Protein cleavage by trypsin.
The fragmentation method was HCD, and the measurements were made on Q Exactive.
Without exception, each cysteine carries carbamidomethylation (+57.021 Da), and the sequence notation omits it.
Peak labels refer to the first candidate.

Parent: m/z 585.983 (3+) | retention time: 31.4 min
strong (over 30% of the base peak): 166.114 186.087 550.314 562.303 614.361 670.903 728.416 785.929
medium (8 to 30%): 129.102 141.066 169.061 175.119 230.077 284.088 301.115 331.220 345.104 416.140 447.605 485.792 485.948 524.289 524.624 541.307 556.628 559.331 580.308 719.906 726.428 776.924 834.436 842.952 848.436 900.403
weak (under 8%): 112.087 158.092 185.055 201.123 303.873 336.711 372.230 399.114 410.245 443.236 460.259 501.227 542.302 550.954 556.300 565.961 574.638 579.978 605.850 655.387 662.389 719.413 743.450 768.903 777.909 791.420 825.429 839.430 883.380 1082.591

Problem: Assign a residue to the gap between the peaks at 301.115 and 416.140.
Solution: The gap comes to 115.025. The residue that fits is aspartate (D), residue mass 115.027.

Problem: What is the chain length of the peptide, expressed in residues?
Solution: 15 residues in total.

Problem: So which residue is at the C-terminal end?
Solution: Arginine (R).

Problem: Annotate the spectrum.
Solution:
175.12  y1 +R
331.22  y2 +R
166.11  y2^2
460.26  y3 +E
559.33  y4 +V
336.71  y5^2 +I
743.45  y6 +A
372.23  y6^2
485.79  y8^2 +NI
550.31  y9^2 +E
614.36  y10^2 +K
670.90  y11^2 +L
728.42  y12^2 +D
485.95  y12^3
785.93  y13^2 +D
524.29  y13^3
842.95  y14^2 +N
562.30  y14^3
186.09  b2 +AN
301.12  b3 +D
416.14  b4 +D
900.40  b8
791.42  b14^2
443.24  y3-NH3
542.30  y4-NH3
655.39  y5-NH3
726.43  y6-NH3
1082.59  y9-NH3
541.31  y9-H2O^2
605.85  y10-NH3^2
662.39  y11-NH3^2
719.41  y12-H2O^2
719.91  y12-NH3^2
776.92  y13-H2O^2
834.44  y14-NH3^2
169.06  b2-NH3
284.09  b3-NH3
399.11  b4-NH3
883.38  b8-NH3
158.09  a2
579.98  precursor-H2O^3
580.31  precursor-NH3^3
230.08  int(ND)
345.10  int(NDD)
112.09  imm. R-NH3
524.62  y13^3+i

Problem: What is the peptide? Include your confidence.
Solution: ANDDLKENIAIVERR (confidence 99%)